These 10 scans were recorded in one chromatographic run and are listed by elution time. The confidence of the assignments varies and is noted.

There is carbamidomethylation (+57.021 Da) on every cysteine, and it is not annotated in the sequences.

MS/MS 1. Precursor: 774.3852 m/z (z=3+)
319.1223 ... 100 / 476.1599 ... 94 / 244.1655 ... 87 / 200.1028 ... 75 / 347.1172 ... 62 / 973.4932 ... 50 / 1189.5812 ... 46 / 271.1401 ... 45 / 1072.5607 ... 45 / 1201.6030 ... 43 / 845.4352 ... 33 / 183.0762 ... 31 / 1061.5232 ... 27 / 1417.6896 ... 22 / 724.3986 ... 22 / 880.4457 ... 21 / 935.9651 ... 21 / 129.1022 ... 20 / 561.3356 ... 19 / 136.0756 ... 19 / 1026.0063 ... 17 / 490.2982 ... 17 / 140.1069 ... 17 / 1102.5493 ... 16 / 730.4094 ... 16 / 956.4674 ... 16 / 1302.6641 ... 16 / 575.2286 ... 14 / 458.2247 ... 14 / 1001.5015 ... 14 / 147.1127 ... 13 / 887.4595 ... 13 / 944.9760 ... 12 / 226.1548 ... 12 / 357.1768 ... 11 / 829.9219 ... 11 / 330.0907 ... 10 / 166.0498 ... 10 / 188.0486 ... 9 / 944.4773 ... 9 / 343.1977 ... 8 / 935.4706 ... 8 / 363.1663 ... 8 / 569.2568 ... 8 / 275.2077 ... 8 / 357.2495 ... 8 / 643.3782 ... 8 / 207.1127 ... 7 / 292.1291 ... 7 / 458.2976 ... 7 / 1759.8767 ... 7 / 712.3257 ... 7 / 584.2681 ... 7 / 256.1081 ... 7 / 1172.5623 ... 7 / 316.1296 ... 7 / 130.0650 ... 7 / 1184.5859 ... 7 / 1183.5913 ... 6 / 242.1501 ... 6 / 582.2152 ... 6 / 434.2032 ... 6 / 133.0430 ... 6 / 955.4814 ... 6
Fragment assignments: y1 147.1127; y2 275.2077; y4 490.2982; y5 561.3356; y6 724.3986; y7 887.4595; y8 1001.5015; y9 1102.5493; y10 1189.5812; y11 1302.6641; y12 1417.6896; y14^2 829.9219; y15 1759.8767; y15^2 880.4457; y16^2 944.4773; y17^2 1026.0063; y18^2 1061.5232; b2 200.1028; b3 271.1401; b4 434.2032; y1-18 129.1022; y10-17 1172.5623; y16-18^2 935.4706; y16-17^2 935.9651; b2-17 183.0762; int GK[Propionyl] 242.1501; int YQ 292.1291; int TGK[Propionyl] 343.1977; int GK[Propionyl]D 357.1768; int QAY 363.1663; int TGK[Propionyl]D 458.2247; imm. Y 136.0756; y16^2 13C 944.9760
Peptide call: AQAYQTGK[Propionyl]DISTNYYASQKK [0.90]
Neutral mass: 2320.134 Da

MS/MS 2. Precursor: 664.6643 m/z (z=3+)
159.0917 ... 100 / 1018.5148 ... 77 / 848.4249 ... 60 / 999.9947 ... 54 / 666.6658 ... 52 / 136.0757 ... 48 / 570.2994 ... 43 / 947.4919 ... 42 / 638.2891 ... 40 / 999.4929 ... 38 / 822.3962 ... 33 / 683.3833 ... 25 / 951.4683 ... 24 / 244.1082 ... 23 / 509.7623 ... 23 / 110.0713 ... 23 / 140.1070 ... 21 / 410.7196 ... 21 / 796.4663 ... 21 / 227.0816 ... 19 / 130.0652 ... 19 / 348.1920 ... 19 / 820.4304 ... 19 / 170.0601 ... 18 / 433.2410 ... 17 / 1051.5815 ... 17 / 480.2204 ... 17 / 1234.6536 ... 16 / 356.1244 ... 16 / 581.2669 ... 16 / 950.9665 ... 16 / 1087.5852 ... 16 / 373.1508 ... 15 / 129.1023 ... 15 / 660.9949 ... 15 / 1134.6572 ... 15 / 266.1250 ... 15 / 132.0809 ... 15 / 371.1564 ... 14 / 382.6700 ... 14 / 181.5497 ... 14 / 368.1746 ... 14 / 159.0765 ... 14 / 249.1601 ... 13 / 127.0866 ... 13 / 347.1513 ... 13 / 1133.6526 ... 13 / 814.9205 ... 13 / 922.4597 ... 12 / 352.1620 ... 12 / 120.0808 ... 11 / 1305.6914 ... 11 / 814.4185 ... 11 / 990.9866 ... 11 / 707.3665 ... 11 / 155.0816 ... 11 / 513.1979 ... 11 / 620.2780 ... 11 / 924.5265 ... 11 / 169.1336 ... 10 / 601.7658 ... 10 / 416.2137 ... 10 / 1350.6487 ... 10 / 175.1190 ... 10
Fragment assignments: y1 175.1190; y5 707.3665; y6 822.3962; y8 1018.5148; y8^2 509.7623; b2 348.1920; imm. Y 136.0757
Peptide call: YK[Propionyl]YGYEIPVDMLCKR at M+1 [0.40]; or anything else [0.60]
Neutral mass: 1990.971 Da (M+1 peak)

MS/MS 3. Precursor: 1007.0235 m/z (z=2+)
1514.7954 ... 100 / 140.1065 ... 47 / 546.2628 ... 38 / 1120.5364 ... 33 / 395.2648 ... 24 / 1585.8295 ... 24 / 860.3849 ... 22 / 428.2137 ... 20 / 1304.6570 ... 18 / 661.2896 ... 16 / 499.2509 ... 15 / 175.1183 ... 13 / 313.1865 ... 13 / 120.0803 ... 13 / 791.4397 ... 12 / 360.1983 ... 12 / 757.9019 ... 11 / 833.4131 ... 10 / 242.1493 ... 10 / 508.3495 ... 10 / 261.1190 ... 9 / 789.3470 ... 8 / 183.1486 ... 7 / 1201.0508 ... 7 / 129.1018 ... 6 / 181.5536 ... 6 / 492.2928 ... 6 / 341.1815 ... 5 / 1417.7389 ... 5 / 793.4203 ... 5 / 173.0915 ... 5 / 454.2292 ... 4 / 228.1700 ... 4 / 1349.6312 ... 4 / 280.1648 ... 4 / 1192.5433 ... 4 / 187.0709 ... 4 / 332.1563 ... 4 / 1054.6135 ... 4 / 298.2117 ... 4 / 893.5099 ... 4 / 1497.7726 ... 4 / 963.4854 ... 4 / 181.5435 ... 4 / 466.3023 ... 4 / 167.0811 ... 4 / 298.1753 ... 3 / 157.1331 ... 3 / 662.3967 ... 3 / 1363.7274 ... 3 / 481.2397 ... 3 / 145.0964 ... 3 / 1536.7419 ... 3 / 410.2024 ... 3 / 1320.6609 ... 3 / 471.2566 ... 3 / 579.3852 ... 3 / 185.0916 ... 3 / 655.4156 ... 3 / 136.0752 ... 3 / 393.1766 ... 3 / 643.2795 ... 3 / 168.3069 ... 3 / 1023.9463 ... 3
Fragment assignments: y1 175.1183; y3 360.1983; y5 546.2628; y6 661.2896; y7 789.3470; y8 860.3849; y10 1120.5364; y11 1304.6570; y12 1417.7389; y13 1514.7954; y13^2 757.9019; y14 1585.8295; y14^2 793.4203; b2 187.0709; b4 428.2137; b5 499.2509; b8 893.5099; y6-18 643.2795; y13-17 1497.7726; b4-18 410.2024; b5-18 481.2397; a5 471.2566; int GK[Propionyl] 242.1493; int LK[Propionyl] 298.2117; int AGK[Propionyl] 313.1865; int PLK[Propionyl] 395.2648; int K[Propionyl]APL 466.3023; int PLK[Propionyl]I 508.3495; int PLK[Propionyl]IF 655.4156; imm. F 120.0803
Peptide call: DAGK[Propionyl]APLK[Propionyl]IFAQDGEGQR [0.90]
Neutral mass: 2012.032 Da

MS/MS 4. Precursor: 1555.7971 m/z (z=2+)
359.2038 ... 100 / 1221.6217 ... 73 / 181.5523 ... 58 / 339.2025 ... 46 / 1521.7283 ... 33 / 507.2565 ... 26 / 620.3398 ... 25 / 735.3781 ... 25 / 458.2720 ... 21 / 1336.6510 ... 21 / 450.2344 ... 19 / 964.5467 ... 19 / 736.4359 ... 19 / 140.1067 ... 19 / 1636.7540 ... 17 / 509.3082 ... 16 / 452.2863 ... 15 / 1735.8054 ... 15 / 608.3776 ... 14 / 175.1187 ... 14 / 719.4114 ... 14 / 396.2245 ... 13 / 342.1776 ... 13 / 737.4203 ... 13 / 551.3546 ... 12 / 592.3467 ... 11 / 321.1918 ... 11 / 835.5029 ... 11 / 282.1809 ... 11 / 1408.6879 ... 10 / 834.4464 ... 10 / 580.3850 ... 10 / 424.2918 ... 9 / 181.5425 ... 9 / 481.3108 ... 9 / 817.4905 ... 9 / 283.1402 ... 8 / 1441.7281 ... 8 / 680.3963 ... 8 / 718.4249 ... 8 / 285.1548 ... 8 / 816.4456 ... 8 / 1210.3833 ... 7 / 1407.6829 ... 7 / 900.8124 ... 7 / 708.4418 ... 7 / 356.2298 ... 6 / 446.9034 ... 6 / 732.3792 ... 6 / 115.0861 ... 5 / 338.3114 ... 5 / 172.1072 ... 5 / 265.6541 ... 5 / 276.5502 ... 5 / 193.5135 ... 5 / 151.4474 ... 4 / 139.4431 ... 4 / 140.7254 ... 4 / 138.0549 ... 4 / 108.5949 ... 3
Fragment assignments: y1 175.1187; y3 359.2038; y4 458.2720; y6 735.3781; y7 834.4464; y11 1221.6217; y12 1336.6510; y13 1407.6829; y14 1521.7283; y15 1636.7540; y27^2 1441.7281; b3 285.1548; b7 736.4359; b8 835.5029; b9 964.5467; b14^2 737.4203; y3-17 342.1776; b7-18 718.4249; b7-17 719.4114; b8-18 817.4905; a7 708.4418; int PK[Propionyl] 282.1809; int QGP 283.1402; int GPK[Propionyl] 339.2025; int GPK[Propionyl]G 396.2245; int PK[Propionyl]GL 452.2863; int PK[Propionyl]GLV 551.3546; int PK[Propionyl]GLVE 680.3963; y13 13C 1408.6879
Peptide call: VQGPK[Propionyl]GLVEPVDVVDNADGTQTVNYVPSR at M+1 [0.90]
Neutral mass: 3109.580 Da (M+1 peak)

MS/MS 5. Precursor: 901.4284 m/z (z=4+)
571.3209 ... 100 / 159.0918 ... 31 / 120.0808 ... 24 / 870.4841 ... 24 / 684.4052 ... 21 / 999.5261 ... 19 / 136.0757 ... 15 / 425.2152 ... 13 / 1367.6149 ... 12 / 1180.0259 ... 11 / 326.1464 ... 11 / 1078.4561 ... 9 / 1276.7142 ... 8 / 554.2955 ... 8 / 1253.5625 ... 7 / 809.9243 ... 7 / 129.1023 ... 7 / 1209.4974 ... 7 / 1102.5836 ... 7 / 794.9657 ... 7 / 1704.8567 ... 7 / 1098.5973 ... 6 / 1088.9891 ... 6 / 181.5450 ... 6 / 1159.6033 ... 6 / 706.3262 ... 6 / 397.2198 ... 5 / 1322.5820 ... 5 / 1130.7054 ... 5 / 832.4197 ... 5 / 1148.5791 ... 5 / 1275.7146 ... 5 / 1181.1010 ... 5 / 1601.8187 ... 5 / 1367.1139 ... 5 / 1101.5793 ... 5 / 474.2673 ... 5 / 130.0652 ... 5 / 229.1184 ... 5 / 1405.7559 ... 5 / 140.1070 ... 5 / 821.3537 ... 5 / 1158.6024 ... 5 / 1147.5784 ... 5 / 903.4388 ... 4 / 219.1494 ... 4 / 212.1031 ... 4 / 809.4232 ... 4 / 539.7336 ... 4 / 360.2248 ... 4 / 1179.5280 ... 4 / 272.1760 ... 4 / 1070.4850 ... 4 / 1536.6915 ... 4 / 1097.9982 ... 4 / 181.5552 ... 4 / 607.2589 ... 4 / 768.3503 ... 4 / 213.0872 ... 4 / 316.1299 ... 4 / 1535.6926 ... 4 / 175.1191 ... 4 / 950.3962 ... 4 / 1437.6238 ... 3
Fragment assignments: y3 360.2248; y4 474.2673; y5 571.3209; y6 684.4052; y7 870.4841; y8 999.5261; y9 1098.5973; b5 607.2589; b6 706.3262; b7 821.3537; b8 950.3962; b9 1078.4561; b9^2 539.7336; b10 1209.4974; b11 1322.5820; b13 1535.6926; b13^2 768.3503; b19^2 1097.9982; b20^2 1179.5280; b23^2 1367.1139; y1-18 129.1023; y5-17 554.2955; b19-18^2 1088.9891; int PN 212.1031; int EV 229.1184; int EW 316.1299; int PNN 326.1464; int PNNV 425.2152; imm. F 120.0808; imm. Y 136.0757; imm. W 159.0918; b20^2 13C 1180.0259; b23^2 13C 1367.6149; b13 13C 1536.6915
Peptide call: MSMKEVDEQMLNVQNKN[Deamidated]SSYFVEWIPNNVK [0.45]; or MSMKEVDEQMLNVQN[Deamidated]KNSSYFVEWIPNNVK [0.40]; or MSMKEVDEQMLN[Deamidated]VQNKNSSYFVEWIPNNVK [0.05]
The fragments leave the site open.
Neutral mass: 3601.684 Da

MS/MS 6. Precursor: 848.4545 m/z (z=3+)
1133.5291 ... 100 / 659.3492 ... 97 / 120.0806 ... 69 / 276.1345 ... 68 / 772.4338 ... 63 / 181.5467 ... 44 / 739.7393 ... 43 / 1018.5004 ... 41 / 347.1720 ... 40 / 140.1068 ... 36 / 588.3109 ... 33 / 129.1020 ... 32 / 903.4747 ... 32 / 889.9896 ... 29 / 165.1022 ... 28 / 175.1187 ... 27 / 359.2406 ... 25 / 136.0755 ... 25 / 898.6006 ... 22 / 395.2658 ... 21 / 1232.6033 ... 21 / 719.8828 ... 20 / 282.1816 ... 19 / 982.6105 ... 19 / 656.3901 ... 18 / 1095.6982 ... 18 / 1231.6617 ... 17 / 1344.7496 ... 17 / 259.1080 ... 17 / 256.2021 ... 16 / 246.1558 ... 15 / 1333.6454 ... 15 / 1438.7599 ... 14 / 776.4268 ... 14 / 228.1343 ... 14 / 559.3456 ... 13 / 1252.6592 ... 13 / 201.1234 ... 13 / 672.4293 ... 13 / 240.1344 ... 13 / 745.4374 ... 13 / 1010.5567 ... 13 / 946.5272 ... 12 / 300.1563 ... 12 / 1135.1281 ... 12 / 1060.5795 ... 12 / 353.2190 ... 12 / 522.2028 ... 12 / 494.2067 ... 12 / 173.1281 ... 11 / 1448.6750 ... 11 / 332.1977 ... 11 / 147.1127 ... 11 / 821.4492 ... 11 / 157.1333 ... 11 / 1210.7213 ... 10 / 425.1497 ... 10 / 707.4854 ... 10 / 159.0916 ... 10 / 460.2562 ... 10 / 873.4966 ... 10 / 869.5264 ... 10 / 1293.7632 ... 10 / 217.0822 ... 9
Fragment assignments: y1 175.1187; y2 246.1558; y3 359.2406; y5 588.3109; y6 659.3492; y7 772.4338; y8 903.4747; y9 1018.5004; y10 1133.5291; y11 1232.6033; y12 1333.6454; y13 1448.6750; b2 276.1345; b3 347.1720; b4 460.2562; b7 869.5264; b8 982.6105; b9 1095.6982; b10 1210.7213; b11^2 656.3901; b2-17 259.1080; b11-18 1293.7632; int TV-28 173.1281; int TV 201.1234; int DT 217.0822; int PK[Propionyl] 282.1816; int DIA 300.1563; int PK[Propionyl]L 395.2658; imm. F 120.0806
Peptide call: FQALKPK[Propionyl]LLDTVDDMLANDIAR [0.75]; or FQALK[Propionyl]PKLLDTVDDMLANDIAR [0.15]
The fragments leave the site open.
Neutral mass: 2542.342 Da

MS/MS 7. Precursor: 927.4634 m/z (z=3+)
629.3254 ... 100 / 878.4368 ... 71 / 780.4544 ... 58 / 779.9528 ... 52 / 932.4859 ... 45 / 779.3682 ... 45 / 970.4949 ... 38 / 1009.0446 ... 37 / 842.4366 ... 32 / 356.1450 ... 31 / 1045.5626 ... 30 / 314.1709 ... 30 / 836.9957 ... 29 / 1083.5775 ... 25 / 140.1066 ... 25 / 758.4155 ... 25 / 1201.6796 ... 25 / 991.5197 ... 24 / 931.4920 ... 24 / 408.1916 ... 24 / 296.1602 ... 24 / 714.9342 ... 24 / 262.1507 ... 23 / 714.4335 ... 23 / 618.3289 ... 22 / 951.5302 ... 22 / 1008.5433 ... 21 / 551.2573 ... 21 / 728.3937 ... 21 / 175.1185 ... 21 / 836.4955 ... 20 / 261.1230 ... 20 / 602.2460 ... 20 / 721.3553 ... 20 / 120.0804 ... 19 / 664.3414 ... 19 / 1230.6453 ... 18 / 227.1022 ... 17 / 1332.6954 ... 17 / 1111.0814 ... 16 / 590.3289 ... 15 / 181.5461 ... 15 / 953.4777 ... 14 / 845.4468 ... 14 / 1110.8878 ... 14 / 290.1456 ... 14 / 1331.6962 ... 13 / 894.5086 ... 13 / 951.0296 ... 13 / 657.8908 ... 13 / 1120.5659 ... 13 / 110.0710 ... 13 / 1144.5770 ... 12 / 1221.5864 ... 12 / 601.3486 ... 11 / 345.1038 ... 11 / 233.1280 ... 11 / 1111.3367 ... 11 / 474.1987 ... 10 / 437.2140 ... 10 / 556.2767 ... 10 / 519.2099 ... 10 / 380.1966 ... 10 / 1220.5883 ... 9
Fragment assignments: y1 175.1185; y2 290.1456; y5 629.3254; y6 728.3937; y7 842.4366; y8 970.4949; y9 1083.5775; y10 1230.6453; y11 1331.6962; b2 314.1709; b5 721.3553; b7 931.4920; b2-18 296.1602; b4-18 556.2767; int PEE 356.1450; int PYF 408.1916; int PEEY 519.2099; int PYFPI 618.3289; imm. F 120.0804; y11 13C 1332.6954
Peptide call: EK[Propionyl]PYFPIPEEYTFIQNVPLEDR [0.90]
Neutral mass: 2779.368 Da

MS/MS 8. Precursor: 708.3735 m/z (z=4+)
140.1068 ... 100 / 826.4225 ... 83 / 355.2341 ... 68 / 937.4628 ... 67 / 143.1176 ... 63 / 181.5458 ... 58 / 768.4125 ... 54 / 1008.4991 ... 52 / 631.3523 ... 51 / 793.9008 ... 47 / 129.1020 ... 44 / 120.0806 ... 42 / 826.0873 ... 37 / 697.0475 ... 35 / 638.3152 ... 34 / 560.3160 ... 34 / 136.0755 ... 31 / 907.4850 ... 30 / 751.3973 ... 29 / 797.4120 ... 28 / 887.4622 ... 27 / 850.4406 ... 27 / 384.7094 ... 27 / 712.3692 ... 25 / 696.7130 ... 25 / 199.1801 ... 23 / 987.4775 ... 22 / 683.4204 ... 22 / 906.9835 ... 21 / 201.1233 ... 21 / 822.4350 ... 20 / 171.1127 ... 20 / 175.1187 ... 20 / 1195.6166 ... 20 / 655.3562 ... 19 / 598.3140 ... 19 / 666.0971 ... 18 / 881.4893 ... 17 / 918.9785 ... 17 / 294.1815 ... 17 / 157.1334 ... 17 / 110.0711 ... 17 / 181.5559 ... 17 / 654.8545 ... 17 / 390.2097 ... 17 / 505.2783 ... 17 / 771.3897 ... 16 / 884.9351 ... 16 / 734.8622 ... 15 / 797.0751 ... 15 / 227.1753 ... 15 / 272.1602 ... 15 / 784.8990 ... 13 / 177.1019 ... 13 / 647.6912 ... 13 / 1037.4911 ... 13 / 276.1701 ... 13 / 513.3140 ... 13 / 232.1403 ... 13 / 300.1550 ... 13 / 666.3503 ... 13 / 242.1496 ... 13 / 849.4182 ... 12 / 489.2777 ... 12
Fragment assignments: y1 175.1187; y4 390.2097; y5 489.2777; y6 560.3160; y7 631.3523; y8 768.4125; y8^2 384.7094; y9 881.4893; y10^2 505.2783; y12 1195.6166; y12^2 598.3140; y13^2 654.8545; y14^2 712.3692; y15^2 793.9008; y16^2 850.4406; y17^2 906.9835; y18^3 647.6912; y19^3 696.7130; y22^3 797.0751; y23^3 826.0873; y24^3 887.4622; b2 171.1127; b3 355.2341; y15-18^2 784.8990; a2 143.1176; int LL-28 199.1801; int LL 227.1753; int QL 242.1496; int K[Propionyl]S 272.1602; int FK 276.1701; int DLA 300.1550; imm. H 110.0711; imm. F 120.0806; imm. Y 136.0755; y13^2 13C 655.3562; y19^3 13C 697.0475; y22^3 13C 797.4120; y23^3 13C 826.4225; y17^2 13C 907.4850
Peptide call: GLK[Propionyl]SGEN[Deamidated]FKLLYDLADQLHAAVGASR [0.90]
Neutral mass: 2829.465 Da

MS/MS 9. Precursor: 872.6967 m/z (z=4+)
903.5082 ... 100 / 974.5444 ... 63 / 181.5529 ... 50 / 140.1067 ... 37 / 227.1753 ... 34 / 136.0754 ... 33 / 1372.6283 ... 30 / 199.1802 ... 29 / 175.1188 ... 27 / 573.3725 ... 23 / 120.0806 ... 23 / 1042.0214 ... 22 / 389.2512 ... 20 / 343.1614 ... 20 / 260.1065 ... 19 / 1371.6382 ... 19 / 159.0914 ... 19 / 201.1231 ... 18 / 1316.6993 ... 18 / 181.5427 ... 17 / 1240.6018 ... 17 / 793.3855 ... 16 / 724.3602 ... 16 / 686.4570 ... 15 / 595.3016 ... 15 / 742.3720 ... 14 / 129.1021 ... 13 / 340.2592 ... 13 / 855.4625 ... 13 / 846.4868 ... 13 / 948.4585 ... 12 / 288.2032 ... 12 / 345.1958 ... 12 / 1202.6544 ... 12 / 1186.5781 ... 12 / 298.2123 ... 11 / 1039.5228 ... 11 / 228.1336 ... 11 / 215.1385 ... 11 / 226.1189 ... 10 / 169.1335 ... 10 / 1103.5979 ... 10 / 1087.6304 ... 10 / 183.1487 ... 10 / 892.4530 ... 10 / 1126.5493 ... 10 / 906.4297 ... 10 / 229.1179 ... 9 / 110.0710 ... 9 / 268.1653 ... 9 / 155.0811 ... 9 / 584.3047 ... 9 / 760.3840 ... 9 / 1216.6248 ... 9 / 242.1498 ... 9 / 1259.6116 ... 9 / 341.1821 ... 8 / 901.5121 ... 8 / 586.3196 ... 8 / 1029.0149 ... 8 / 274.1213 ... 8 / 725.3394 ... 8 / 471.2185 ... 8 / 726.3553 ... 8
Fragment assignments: y1 175.1188; y2 288.2032; y3 389.2512; y4 573.3725; y5 686.4570; y6 846.4868; y7 903.5082; y8 974.5444; y9 1087.6304; y10 1202.6544; y11 1316.6993; b2 227.1753; b3 340.2592; b18^2 948.4585; a2 199.1802; int LAG 242.1498; int LLA 298.2123; int LND 343.1614; imm. Y 136.0754
Peptide call: LLLATMESMN[Deamidated]GGKLYSNAYLNDLAGCIK[Propionyl]TLR [0.35]; or LLLATMESMNGGKLYSN[Deamidated]AYLNDLAGCIK[Propionyl]TLR [0.05]; or anything else [0.60]
Neutral mass: 3486.758 Da

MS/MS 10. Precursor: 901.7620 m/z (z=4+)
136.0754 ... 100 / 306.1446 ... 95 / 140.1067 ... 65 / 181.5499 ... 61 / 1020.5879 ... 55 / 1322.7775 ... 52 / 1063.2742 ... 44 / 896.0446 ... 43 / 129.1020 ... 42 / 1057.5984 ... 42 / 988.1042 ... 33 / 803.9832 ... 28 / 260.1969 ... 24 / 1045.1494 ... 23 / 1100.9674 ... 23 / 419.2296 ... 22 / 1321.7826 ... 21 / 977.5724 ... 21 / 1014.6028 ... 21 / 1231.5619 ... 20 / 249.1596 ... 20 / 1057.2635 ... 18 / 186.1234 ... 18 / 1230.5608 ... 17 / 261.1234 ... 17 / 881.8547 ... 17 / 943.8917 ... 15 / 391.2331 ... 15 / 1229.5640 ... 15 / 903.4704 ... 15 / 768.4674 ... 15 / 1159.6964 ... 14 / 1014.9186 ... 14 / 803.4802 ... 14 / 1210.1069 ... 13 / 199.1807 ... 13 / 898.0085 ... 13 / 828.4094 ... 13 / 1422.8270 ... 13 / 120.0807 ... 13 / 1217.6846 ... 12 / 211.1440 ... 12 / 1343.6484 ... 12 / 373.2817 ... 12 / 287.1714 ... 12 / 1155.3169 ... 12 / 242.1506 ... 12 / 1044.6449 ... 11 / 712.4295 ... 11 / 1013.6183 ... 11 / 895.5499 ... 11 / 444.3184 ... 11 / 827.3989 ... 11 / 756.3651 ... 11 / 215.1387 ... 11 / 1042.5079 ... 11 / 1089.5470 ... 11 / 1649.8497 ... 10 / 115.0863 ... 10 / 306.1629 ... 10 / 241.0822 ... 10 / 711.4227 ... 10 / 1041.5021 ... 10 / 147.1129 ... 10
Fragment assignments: y1 147.1129; y2 260.1969; y3 373.2817; y4 444.3184; y9 1013.6183; y13^2 711.4227; y15^2 803.4802; y16^2 895.5499; y23^2 1321.7826; b3 306.1446; b4 419.2296; y1-18 129.1020; a2 115.0863; a4 391.2331; int TGK 287.1714; imm. Y 136.0754
Peptide call: AAYLQETGKPLDETLK[Propionyl]K[Propionyl]ALTGHLEEVVLALLK [0.20]; or AAYLQETGK[Propionyl]PLDETLKK[Propionyl]ALTGHLEEVVLALLK [0.10]; or anything else [0.70]
The fragments leave the site open.
Neutral mass: 3603.019 Da

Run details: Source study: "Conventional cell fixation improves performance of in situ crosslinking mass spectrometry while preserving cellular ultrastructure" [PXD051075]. The study's record names Escherichia coli and Homo sapiens. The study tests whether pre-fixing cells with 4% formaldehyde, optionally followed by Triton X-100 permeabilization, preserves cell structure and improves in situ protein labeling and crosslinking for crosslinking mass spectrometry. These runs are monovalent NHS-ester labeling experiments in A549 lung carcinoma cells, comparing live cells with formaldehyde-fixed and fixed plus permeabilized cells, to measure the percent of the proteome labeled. Sample conditions: strain: A549; material: cells; treatment: no fixation; dose: 1 mM labeling reagent; time: 30 min labeling; medium: Ham's F-12K with 10% FBS. Proteolysis was carried out with trypsin. Instrument: Orbitrap Eclipse (fragmentation by HCD).